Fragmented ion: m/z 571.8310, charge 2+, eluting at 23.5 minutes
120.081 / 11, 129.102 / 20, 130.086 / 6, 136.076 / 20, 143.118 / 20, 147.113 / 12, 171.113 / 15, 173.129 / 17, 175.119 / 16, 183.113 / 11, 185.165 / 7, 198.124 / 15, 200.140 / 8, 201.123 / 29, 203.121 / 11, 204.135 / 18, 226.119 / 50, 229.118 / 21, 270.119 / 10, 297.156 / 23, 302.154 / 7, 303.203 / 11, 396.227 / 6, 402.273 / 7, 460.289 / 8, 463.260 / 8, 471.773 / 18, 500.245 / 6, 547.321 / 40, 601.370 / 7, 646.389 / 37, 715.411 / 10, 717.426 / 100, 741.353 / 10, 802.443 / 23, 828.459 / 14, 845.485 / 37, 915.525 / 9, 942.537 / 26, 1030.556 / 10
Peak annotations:
  175.12 y1
  460.29 y4
  547.32 y5
  646.39 y6
  717.43 y7
  845.49 y8
  942.54 y9
  471.77 y9++
  201.12 b2
  828.46 y8-NH3
  463.26 y9-NH3++
  183.11 b2-H2O
  173.13 a2
  143.12 internal AV-CO
  171.11 internal AV
  198.12 internal PQ-CO
  226.12 internal PQ
  297.16 internal PQA
  396.23 internal PQAV
Proposed peptide: LSPQAVSAITR - almost certain, 99%
Precursor error: +1.7 ppm | Matched intensity: 67% | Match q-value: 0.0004

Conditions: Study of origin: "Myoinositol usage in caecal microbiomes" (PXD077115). Taxon: Gallus gallus. Sample conditions: material: enrichment culture cell pellet from caecal digesta; treatment: 13C-labelled myo-inositol, 1 mM; dose: 1 mM; time: 8 hour incubation; medium: anaerobic minimal medium, 39 °C. The proteins underwent trypsin digestion. Fragmentation by HCD; spectra measured on Q Exactive HF.